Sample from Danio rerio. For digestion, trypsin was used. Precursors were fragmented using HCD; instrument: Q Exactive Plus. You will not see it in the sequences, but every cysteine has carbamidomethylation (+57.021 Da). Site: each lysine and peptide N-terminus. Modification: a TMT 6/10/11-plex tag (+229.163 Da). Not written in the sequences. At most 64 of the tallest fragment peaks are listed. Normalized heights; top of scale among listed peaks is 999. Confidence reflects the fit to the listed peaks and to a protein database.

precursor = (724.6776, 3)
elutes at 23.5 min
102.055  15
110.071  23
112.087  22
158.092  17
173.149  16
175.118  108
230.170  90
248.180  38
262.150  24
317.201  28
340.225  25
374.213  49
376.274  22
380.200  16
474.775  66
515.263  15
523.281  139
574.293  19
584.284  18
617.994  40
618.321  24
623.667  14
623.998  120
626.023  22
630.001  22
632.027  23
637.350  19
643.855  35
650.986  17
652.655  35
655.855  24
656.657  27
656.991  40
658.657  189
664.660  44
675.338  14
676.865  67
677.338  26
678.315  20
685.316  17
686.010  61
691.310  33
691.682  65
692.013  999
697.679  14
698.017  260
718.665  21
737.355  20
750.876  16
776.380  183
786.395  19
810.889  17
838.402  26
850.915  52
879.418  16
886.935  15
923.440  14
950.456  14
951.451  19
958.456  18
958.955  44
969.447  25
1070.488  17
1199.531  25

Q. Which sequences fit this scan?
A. SHS[Phospho]PVRETMTYAEAQR (prob. 99%)

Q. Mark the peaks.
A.
precursor-H3PO4+++ 692.01
y13++ 776.38
b3-H3PO4 523.28
y1 175.12
intact tag 230.17
b13-H3PO4++ 850.92
y3 374.21
b1 317.20
y7 838.40
y10 1199.53
y8 969.45
imm. H 110.07
imm. R-NH3 112.09
precursor-H2O+++ 718.67
y11++ 678.32
y6 737.36
y5 574.29
b12-H3PO4++ 786.40
y14-H3PO4++ 810.89
y1-NH3 158.09
y9 1070.49
b11-H3PO4++ 750.88
y15-H3PO4++ 879.42
imm. E 102.06
b15-H3PO4++ 950.46

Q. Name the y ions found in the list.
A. y1, y3, y5, y6, y7, y8, y9, y10, y11 and y13.

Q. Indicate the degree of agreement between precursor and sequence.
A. Using the theoretical m/z of 724.6751, one obtains an error of +3.5 ppm.

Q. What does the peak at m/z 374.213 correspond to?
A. mz=374.213; ion=y3; description=the last 3 residues (AQR), charge 1+